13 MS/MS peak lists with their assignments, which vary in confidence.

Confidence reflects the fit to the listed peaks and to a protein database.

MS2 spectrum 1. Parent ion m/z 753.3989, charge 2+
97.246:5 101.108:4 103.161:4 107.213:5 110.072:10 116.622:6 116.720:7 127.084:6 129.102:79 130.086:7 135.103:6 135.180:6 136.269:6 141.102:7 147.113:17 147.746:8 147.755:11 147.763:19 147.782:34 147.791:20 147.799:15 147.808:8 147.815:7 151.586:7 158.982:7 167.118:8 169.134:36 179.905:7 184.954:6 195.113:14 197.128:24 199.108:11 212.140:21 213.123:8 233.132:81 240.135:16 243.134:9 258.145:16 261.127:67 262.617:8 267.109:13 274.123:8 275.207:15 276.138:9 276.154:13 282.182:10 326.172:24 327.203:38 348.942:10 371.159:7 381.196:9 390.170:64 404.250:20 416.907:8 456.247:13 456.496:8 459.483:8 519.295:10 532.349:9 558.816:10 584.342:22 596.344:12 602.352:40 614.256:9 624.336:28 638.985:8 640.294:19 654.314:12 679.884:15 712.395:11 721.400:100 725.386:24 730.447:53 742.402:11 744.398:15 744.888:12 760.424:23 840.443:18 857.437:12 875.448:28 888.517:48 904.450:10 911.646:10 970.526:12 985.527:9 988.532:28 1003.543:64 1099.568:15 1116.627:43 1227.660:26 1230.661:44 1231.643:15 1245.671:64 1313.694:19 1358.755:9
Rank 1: unknown

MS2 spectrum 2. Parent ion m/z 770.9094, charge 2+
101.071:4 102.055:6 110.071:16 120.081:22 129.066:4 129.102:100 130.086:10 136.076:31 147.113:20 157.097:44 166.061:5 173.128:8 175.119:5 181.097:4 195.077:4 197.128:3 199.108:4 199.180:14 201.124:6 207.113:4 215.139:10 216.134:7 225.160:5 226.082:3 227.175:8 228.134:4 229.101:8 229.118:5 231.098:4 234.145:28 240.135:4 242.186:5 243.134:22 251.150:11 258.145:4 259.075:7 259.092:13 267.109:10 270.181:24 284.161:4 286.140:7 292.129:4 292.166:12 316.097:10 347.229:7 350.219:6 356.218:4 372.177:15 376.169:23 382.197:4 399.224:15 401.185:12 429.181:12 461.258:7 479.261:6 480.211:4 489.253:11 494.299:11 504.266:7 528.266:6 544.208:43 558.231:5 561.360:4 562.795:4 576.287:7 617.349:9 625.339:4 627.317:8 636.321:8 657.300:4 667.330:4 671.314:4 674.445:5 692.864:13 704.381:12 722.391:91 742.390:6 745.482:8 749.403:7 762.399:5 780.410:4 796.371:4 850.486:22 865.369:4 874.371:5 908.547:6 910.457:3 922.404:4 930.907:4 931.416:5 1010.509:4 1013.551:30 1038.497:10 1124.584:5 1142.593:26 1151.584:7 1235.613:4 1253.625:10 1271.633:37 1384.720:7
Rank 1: [Acetyl]-IIEEYKPMFLSK at M+1
Est. probability: 0.99
Peak labels:
* 102.055 = imm E
* 120.081 = imm F
* 129.102 = y(1)-H2O
* 130.086 = y(1)-NH3
* 136.076 = imm Y
* 147.113 = y(1)
* 216.134 = y(2)-H2O
* 234.145 = y(2)
* 347.229 = y(3)
* 372.177 = int IEE
* 376.169 = int PMF
* 489.253 = int PMFL
* 494.299 = y(4)
* 504.266 = int KPMF
* 562.795 = y(9)-H2O++
* 576.287 = int PMFLS
* 625.339 = y(5)
* 627.317 = y(10)-H2O++
* 636.321 = y(10)++
* 692.864 = y(11)++
* 704.381 = y(6)-H2O
* 722.391 = y(6)
* 850.486 = y(7)
* 1013.551 = y(8)
* 1124.584 = y(9)-H2O
* 1142.593 = y(9)
* 1253.625 = y(10)-H2O
* 1271.633 = y(10)
* 1384.720 = y(11)

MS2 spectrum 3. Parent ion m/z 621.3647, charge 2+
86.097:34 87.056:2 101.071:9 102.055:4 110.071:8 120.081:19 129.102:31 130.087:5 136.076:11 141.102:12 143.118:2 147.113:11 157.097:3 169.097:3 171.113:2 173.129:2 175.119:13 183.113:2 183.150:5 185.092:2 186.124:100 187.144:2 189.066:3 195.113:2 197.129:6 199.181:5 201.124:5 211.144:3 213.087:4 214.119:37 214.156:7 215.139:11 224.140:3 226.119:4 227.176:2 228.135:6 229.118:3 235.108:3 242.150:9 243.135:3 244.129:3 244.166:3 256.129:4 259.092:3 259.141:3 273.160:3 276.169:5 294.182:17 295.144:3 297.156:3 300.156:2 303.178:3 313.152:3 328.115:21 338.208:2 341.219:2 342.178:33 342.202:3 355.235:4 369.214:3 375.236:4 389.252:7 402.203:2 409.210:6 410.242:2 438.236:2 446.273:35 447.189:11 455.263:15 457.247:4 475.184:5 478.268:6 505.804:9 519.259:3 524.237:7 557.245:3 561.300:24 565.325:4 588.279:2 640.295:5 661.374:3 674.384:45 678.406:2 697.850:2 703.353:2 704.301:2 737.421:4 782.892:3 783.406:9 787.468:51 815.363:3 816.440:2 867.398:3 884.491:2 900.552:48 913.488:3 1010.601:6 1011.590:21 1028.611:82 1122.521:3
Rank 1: none found

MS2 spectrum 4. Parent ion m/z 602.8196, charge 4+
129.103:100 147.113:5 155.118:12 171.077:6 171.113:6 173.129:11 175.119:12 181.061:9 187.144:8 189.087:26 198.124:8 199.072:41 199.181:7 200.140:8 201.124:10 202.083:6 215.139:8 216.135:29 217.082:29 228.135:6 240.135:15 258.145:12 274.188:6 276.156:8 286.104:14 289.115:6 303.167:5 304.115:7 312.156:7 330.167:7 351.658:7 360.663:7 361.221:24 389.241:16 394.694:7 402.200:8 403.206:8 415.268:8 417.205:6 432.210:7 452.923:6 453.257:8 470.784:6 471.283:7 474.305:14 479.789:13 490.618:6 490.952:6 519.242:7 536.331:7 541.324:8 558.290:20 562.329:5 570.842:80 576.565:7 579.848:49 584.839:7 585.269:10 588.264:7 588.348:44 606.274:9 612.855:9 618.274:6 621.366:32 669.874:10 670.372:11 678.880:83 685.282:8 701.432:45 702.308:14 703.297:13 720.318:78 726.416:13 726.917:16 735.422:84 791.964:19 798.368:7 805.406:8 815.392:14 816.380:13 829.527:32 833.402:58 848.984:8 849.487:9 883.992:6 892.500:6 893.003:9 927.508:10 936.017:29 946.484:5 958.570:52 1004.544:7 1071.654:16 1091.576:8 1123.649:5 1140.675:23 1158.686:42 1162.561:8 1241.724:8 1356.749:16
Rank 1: [Acetyl]-SKSESSNLLDM[Oxidation]SIEKLNLSVR
Est. probability: 0.60
Also possible: SKSESSNLLDM[Oxidation]SIEK[Acetyl]LNLSVR (0.30)
Peak labels, assuming the first:
* 175.119 = y(1)
* 240.135 = b(2)-H2O
* 258.145 = b(2)
* 274.188 = y(2)
* 286.104 = int SES-H2O
* 289.115 = int SSN
* 304.115 = int SES
* 312.156 = int SIE-H2O
* 330.167 = int SIE
* 361.221 = y(3)
* 402.200 = int SSNL
* 415.268 = y(7)++
* 432.210 = int KSES
* 470.784 = y(8)-H2O++
* 471.283 = y(8)-H2O++ isotope
* 474.305 = y(4)
* 479.789 = y(8)++
* 536.331 = y(9)++
* 570.842 = y(10)-H2O++
* 579.848 = y(10)++
* 588.348 = y(5)
* 701.432 = y(6)
* 829.527 = y(7)
* 958.570 = y(8)
* 1071.654 = y(9)
* 1140.675 = y(10)-H2O
* 1158.686 = y(10)
* 1241.724 = y(11)-CH4SO
* 1356.749 = y(12)-CH4SO

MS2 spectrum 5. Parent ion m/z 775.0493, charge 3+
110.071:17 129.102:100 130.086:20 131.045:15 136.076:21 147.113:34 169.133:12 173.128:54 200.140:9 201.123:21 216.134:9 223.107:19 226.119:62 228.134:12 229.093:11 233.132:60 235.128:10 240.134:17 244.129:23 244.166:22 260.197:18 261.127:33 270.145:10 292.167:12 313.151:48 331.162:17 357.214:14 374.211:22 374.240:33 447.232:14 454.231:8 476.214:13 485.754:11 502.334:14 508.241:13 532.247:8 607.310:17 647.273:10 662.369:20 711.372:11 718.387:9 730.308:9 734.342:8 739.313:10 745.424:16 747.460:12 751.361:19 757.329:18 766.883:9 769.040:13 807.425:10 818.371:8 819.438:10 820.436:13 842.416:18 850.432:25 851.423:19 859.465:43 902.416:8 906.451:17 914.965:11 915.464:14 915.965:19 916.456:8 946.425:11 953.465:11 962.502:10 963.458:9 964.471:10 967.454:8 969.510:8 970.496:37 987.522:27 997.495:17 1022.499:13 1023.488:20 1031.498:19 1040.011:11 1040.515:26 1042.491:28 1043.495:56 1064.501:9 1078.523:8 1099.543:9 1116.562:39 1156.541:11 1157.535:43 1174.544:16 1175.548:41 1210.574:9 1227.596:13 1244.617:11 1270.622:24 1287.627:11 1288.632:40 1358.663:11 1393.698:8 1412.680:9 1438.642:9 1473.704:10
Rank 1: none found

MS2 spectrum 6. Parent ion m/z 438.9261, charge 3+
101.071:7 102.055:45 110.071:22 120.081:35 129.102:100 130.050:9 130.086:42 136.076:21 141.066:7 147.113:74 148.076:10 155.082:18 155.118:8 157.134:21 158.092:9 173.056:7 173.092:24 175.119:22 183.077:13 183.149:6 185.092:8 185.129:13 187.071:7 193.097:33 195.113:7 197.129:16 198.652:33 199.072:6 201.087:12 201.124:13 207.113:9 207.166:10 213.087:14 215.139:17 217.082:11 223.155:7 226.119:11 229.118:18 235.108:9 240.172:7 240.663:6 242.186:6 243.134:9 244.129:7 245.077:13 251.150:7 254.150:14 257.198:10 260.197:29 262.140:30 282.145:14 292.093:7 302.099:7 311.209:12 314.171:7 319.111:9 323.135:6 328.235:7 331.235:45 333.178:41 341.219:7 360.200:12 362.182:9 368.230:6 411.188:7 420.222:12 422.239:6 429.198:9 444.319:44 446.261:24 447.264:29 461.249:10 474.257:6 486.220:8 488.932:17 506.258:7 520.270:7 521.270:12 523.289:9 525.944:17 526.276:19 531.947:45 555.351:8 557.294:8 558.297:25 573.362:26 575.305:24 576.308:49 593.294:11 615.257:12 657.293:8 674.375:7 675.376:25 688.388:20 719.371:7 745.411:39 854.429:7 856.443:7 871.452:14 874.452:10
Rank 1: KKAIEGN[Deamidated]EIALK
Est. probability: 0.99
Peak labels:
* 102.055 = imm E
* 129.102 = b(2)++
* 130.086 = y(1)-NH3
* 147.113 = y(1)
* 240.172 = b(2)-NH3
* 242.186 = y(2)-H2O
* 257.198 = b(2)
* 260.197 = y(2)
* 302.099 = int EGN[Deamidated]
* 311.209 = b(3)-NH3
* 314.171 = int AIE
* 328.235 = b(3)
* 331.235 = y(3)
* 429.198 = int N[Deamidated]EIA
* 444.319 = y(4)
* 555.351 = y(5)-H2O
* 573.362 = y(5)
* 688.388 = y(6)
* 745.411 = y(7)
* 854.429 = b(8)-NH3
* 856.443 = y(8)-H2O
* 871.452 = b(8)
* 874.452 = y(8)

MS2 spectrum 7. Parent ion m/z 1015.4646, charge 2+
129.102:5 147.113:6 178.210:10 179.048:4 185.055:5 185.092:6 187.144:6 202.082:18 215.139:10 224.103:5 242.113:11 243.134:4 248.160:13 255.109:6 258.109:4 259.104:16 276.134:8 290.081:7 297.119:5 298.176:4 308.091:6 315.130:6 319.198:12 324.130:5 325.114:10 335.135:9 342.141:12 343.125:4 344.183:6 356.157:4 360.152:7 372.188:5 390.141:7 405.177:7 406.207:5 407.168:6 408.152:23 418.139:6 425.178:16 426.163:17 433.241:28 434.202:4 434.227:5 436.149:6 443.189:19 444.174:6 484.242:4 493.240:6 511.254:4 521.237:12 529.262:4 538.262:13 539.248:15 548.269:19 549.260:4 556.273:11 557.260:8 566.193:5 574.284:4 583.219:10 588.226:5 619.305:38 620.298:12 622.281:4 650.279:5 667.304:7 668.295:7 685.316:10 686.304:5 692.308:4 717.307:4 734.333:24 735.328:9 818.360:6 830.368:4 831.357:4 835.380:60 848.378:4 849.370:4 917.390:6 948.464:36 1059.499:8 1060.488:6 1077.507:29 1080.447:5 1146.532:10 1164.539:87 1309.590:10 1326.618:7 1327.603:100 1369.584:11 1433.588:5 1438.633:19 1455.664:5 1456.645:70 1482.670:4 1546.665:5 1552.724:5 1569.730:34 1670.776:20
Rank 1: SNGTTLEYSQ[Deamidated]ITDADNATK
Est. probability: 0.99
Peak labels:
* 129.102 = y(1)-H2O
* 147.113 = y(1)
* 185.055 = b(2)-NH3
* 187.144 = int TL-CO
* 202.082 = b(2)
* 215.139 = int TL
* 243.134 = int LE
* 248.160 = y(2)
* 259.104 = b(3)
* 319.198 = y(3)
* 342.141 = b(4)-H2O
* 343.125 = b(4)-NH3
* 344.183 = int TLE
* 360.152 = b(4)
* 433.241 = y(4)
* 443.189 = b(5)-H2O
* 444.174 = b(5)-NH3
* 548.269 = y(5)
* 556.273 = b(6)-H2O
* 557.260 = b(6)-NH3
* 574.284 = b(6)
* 619.305 = y(6)
* 620.298 = y(6) isotope
* 685.316 = b(7)-H2O
* 686.304 = b(7)-NH3
* 717.307 = y(7)-NH3
* 734.333 = y(7)
* 735.328 = y(7) isotope
* 818.360 = y(8)-NH3
* 835.380 = y(8)
* 848.378 = b(8)-H2O
* 849.370 = b(8)-NH3
* 948.464 = y(9)
* 1059.499 = y(10)-H2O
* 1060.488 = y(10)-NH3
* 1077.507 = y(10)
* 1146.532 = y(11)-H2O
* 1164.539 = y(11)
* 1309.590 = y(12)-H2O
* 1327.603 = y(12)
* 1438.633 = y(13)-H2O
* 1456.645 = y(13)
* 1482.670 = b(14)
* 1569.730 = y(14)
* 1670.776 = y(15)

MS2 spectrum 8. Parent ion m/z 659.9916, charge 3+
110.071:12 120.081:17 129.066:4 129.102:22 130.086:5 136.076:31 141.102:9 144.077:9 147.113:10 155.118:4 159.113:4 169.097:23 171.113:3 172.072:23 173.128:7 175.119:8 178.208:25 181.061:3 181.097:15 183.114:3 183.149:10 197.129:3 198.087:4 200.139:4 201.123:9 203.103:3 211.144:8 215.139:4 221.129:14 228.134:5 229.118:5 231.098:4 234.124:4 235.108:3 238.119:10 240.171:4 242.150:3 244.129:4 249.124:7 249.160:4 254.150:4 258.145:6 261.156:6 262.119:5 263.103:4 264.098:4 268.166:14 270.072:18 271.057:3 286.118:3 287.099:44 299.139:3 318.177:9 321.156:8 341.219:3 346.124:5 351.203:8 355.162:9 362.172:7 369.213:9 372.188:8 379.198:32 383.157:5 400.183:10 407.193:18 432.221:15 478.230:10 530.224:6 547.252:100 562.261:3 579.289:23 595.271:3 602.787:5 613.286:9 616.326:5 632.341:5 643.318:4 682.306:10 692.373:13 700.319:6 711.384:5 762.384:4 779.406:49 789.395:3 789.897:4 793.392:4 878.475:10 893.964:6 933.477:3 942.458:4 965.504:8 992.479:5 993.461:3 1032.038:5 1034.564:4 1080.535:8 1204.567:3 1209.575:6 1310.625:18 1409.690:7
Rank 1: [Acetyl]-Q[Deamidated]DLPAVTEDSVSLFNGNK at M+1
Est. probability: 0.75
Also possible: [Acetyl]-QDLPAVTEDSVSLFNGNK at M+2 (0.10)
Peak labels, assuming the first:
* 120.081 = imm F
* 129.102 = y(1)-H2O
* 130.086 = y(1)-NH3
* 147.113 = y(1)
* 244.129 = y(2)-NH3
* 261.156 = y(2)
* 268.166 = int PAV
* 286.118 = int NGN
* 318.177 = y(3)
* 346.124 = int TED
* 369.213 = int PAVT
* 432.221 = y(4)
* 562.261 = y(5)-NH3
* 579.289 = y(5)
* 613.286 = int PAVTED
* 692.373 = y(6)
* 762.384 = y(7)-NH3
* 779.406 = y(7)
* 789.395 = y(15)++
* 789.897 = y(15)++ isotope
* 878.475 = y(8)
* 965.504 = y(9)
* 1080.535 = y(10)
* 1209.575 = y(11)
* 1310.625 = y(12)
* 1409.690 = y(13)

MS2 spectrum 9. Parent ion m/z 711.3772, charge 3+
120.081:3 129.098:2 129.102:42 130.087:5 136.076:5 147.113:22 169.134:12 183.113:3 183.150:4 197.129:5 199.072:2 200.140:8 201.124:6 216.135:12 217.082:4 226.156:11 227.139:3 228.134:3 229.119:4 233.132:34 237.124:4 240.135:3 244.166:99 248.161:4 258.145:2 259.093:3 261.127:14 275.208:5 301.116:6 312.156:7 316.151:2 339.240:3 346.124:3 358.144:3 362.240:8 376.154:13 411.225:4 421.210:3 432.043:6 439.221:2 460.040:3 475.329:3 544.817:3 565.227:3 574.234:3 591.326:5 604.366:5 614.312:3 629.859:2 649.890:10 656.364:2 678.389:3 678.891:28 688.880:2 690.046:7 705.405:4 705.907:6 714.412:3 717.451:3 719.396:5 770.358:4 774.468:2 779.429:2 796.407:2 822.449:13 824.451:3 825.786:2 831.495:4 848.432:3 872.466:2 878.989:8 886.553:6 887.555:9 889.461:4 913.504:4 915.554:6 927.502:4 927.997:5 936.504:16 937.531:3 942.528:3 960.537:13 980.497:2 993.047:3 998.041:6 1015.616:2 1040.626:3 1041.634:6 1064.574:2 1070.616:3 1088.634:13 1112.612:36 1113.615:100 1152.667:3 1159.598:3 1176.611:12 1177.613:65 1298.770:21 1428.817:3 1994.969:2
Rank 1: M[Oxidation]LDLSEEPIKENIEISKK
Est. probability: 0.99
Peak labels:
* 129.102 = y(1)-H2O
* 130.087 = y(1)-NH3
* 147.113 = y(1)
* 197.129 = b(2)-CH4SO
* 233.132 = a(2)
* 261.127 = b(2)
* 275.208 = y(2)
* 312.156 = b(3)-CH4SO
* 316.151 = int DLS
* 339.240 = int PIK
* 346.124 = int SEE
* 358.144 = b(3)-H2O
* 362.240 = y(3)
* 376.154 = b(3)
* 475.329 = y(4)
* 544.817 = y(9)++
* 604.366 = y(5)
* 649.890 = y(11)++
* 690.046 = precursor-CH4SO+++
* 705.405 = y(12)-H2O++
* 705.907 = y(12)-H2O++ isotope
* 714.412 = y(12)++
* 717.451 = y(6)
* 770.358 = b(7)-CH4SO
* 822.449 = y(14)++
* 831.495 = y(7)
* 878.989 = y(15)++
* 927.502 = y(16)-H2O++
* 927.997 = y(16)-NH3++
* 936.504 = y(16)++
* 942.528 = y(8)-H2O
* 960.537 = y(8)
* 980.497 = b(9)-CH4SO
* 993.047 = y(17)++
* 1070.616 = y(9)-H2O
* 1088.634 = y(9)
* 1298.770 = y(11)

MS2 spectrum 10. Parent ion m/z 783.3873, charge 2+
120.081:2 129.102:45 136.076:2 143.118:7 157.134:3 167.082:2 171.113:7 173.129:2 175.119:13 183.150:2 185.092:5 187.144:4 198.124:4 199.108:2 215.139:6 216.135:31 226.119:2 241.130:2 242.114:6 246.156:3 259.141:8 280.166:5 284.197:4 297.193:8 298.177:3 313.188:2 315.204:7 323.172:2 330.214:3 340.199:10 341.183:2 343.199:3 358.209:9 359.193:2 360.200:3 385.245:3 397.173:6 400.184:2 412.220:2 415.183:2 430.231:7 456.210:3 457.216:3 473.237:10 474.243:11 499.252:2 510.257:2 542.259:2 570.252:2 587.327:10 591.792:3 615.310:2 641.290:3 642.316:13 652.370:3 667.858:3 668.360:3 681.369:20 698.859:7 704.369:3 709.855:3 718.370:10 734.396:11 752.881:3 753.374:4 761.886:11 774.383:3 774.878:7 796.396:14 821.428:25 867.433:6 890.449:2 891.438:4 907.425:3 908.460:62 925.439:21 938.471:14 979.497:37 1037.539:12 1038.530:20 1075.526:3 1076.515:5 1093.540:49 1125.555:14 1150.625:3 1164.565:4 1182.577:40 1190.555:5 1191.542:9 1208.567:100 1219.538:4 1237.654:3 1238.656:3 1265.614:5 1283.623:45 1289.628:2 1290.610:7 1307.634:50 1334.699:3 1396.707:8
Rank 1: [Acetyl]-SKVDNASSFLNNAR at M+1
Est. probability: 0.90
Peak labels:
* 120.081 = imm F
* 175.119 = y(1)
* 246.156 = y(2)
* 343.199 = int KVD
* 360.200 = y(3)
* 400.184 = int VDNA
* 457.216 = y(4)-NH3
* 474.243 = y(4)
* 587.327 = y(5)
* 709.855 = y(13)-NH3++
* 718.370 = y(13)++
* 734.396 = y(6)
* 774.383 = precursor-NH3++
* 774.878 = precursor-NH3++ isotope
* 821.428 = y(7)
* 890.449 = y(8)-H2O
* 891.438 = y(8)-NH3
* 908.460 = y(8)
* 979.497 = y(9)
* 1075.526 = y(10)-H2O
* 1076.515 = y(10)-NH3
* 1093.540 = y(10)
* 1190.555 = y(11)-H2O
* 1191.542 = y(11)-NH3
* 1208.567 = y(11)
* 1289.628 = y(12)-H2O
* 1290.610 = y(12)-NH3
* 1307.634 = y(12)

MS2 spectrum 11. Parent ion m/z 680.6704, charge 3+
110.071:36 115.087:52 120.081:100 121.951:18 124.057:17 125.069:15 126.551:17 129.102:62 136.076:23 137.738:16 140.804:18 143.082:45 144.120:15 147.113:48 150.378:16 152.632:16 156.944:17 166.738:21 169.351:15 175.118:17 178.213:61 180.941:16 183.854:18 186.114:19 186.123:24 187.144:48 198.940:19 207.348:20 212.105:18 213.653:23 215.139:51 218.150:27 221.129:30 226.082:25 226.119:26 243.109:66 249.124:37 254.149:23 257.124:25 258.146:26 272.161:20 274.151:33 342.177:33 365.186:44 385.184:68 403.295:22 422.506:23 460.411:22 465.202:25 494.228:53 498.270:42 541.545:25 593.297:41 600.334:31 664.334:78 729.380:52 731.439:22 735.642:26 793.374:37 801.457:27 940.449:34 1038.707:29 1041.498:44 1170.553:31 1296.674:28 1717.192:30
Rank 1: [Acetyl]-VN[Deamidated]QIGTLTETFEAVEM[Oxidation]AK
Est. probability: 0.85
Also possible: [Acetyl]-VNQ[Deamidated]IGTLTETFEAVEM[Oxidation]AK (0.05)
Peak labels, assuming the first:
* 120.081 = imm F
* 129.102 = y(1)-H2O
* 147.113 = y(1)
* 218.150 = y(2)
* 254.149 = int IGT-H2O
* 272.161 = int IGT
* 365.186 = y(3)
* 494.228 = y(4)
* 593.297 = y(5)
* 600.334 = y(6)-CH4SO
* 664.334 = y(6)
* 729.380 = y(7)-CH4SO
* 793.374 = y(7)
* 940.449 = y(8)
* 1041.498 = y(9)
* 1170.553 = y(10)

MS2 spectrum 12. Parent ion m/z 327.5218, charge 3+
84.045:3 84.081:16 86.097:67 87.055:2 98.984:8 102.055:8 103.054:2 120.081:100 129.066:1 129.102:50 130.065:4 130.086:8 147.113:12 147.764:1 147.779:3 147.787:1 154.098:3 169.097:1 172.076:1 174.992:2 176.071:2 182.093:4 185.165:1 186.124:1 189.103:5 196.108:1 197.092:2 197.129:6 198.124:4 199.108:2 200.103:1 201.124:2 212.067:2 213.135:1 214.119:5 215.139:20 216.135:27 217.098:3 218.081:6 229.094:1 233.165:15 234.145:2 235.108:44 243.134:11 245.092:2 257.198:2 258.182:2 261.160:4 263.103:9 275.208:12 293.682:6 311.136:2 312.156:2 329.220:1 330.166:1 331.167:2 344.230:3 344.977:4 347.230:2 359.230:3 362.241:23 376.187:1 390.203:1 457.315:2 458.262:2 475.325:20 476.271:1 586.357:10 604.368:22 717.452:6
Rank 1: N[Deamidated]FLEISKK at M+1
Est. probability: 0.99
Peak labels:
* 84.045 = imm E-H2O
* 84.081 = imm K-NH3
* 86.097 = imm L/I
* 102.055 = imm E
* 120.081 = imm F
* 129.102 = y(1)-H2O
* 130.086 = y(1)-NH3
* 147.113 = y(1)
* 198.124 = int SK-H2O
* 201.124 = int IS
* 215.139 = int LE-CO
* 216.135 = int SK
* 233.165 = int FL-CO
* 235.108 = a(2)
* 243.134 = int LE
* 245.092 = b(2)-H2O
* 257.198 = y(2)-H2O
* 258.182 = y(2)-NH3
* 261.160 = int FL
* 263.103 = b(2)
* 275.208 = y(2)
* 293.682 = y(5)-H2O++
* 312.156 = int EIS-H2O
* 329.220 = int ISK
* 330.166 = int EIS
* 344.230 = y(3)-H2O
* 359.230 = y(6)++
* 362.241 = y(3)
* 376.187 = b(3)
* 390.203 = int FLE
* 457.315 = y(4)-H2O
* 458.262 = int EISK
* 475.325 = y(4)
* 586.357 = y(5)-H2O
* 604.368 = y(5)
* 717.452 = y(6)

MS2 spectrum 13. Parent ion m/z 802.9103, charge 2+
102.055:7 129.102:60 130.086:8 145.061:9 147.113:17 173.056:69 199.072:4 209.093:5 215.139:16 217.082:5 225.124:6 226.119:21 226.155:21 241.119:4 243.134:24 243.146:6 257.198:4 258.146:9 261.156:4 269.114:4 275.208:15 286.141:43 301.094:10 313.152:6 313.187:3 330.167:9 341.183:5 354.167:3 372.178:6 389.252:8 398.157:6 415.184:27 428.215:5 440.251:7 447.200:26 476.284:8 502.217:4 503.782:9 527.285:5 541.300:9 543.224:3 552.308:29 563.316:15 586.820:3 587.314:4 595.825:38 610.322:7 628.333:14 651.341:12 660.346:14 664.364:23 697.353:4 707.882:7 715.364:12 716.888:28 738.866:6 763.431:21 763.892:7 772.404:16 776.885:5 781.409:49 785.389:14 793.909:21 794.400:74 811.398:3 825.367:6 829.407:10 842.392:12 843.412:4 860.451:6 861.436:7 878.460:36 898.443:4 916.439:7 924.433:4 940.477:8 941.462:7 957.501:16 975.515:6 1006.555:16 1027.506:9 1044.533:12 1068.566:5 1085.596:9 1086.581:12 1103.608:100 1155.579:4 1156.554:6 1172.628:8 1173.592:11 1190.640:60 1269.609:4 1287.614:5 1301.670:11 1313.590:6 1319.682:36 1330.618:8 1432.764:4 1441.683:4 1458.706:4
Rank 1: [Acetyl]-EIESPKDVTSSNKK at M+1
Est. probability: 0.90
Peak labels:
* 102.055 = imm E
* 129.102 = y(1)-H2O
* 130.086 = y(1)-NH3
* 147.113 = y(1)
* 199.072 = int ES-H2O
* 215.139 = int IE-CO
* 217.082 = int ES
* 225.124 = int IE-H2O
* 226.155 = int PK
* 243.134 = int IE
* 243.146 = int NK
* 257.198 = y(2)-H2O
* 275.208 = y(2)
* 313.187 = int SPK
* 330.167 = int IES
* 341.183 = int PKD
* 389.252 = y(3)
* 428.215 = int SPKD
* 440.251 = int PKDV
* 476.284 = y(4)
* 503.782 = y(9)++
* 541.300 = int PKDVT
* 552.308 = y(10)++
* 563.316 = y(5)
* 586.820 = y(11)-H2O++
* 587.314 = y(11)-NH3++
* 595.825 = y(11)++
* 628.333 = int PKDVTS
* 651.341 = y(12)-H2O++
* 660.346 = y(12)++
* 664.364 = y(6)
* 707.882 = y(13)-H2O++
* 716.888 = y(13)++
* 763.431 = y(7)
* 860.451 = y(8)-H2O
* 861.436 = y(8)-NH3
* 878.460 = y(8)
* 1006.555 = y(9)
* 1085.596 = y(10)-H2O
* 1086.581 = y(10)-NH3
* 1103.608 = y(10)
* 1172.628 = y(11)-H2O
* 1190.640 = y(11)
* 1301.670 = y(12)-H2O
* 1319.682 = y(12)
* 1432.764 = y(13)

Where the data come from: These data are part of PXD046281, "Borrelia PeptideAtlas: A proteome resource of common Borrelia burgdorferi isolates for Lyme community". The sample analysed here came from Borreliella burgdorferi. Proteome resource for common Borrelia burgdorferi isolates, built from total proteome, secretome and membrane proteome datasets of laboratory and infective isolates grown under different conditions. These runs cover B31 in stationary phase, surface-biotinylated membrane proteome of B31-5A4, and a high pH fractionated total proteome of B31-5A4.